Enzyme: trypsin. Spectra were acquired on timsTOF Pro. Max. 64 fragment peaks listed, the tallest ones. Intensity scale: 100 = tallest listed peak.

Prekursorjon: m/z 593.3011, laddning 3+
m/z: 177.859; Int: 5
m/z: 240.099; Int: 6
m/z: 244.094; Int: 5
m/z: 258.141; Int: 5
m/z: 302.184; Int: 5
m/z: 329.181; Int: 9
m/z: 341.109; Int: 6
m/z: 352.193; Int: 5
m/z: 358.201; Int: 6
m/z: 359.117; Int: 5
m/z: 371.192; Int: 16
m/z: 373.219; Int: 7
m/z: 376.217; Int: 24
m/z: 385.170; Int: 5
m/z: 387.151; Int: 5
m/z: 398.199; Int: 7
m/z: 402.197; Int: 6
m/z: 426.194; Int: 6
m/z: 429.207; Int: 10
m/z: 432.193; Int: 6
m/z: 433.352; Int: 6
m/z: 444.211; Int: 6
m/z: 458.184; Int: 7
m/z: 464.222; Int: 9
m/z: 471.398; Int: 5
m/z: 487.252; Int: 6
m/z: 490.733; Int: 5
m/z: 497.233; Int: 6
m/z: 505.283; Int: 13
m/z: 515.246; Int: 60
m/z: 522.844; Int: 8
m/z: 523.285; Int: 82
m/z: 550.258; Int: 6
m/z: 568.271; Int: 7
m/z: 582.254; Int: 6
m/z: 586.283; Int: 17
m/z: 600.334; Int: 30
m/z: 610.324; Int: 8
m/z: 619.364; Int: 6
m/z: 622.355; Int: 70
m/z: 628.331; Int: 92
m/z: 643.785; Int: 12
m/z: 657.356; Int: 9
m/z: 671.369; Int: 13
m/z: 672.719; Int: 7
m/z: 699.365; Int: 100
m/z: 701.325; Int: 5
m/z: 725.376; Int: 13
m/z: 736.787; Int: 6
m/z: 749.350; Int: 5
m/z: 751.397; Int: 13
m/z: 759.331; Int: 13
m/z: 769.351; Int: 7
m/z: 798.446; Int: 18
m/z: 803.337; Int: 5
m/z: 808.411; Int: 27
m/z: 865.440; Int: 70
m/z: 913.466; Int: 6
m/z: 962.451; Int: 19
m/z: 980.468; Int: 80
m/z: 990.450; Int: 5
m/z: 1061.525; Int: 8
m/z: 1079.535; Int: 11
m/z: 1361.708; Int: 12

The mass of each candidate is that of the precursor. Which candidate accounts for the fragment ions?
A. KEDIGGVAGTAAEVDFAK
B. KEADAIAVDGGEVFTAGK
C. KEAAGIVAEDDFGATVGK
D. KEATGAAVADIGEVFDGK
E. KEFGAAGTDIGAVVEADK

KEADAIAVDGGEVFTAGK (B). b and y ion matches: 3 for A, 18 for B, 4 for C, 4 for D and 1 for E.

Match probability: 0.99
Marked peaks: 244.094 GGE internal, 258.141 b2, 329.181 b3, 358.201 y4-H2O, 359.117 DGGE internal, 371.192 ADAI internal, 376.217 y4, 387.151 EADA internal, 426.194 b4-H2O, 444.211 b4, 487.252 a5, 490.733 y10 2+, 497.233 b5-H2O, 505.283 y5-H2O, 515.246 b5, 523.285 y5, 600.334 a6, 610.324 b6-H2O, 622.355 y6, 628.331 b6, 671.369 a7, 699.365 b7, 725.376 y15 2+, 751.397 y7, 798.446 b8, 808.411 y8, 865.440 y9, 913.466 b9, 962.451 y10-H2O, 980.468 y10, 1061.525 y11-H2O, 1079.535 y11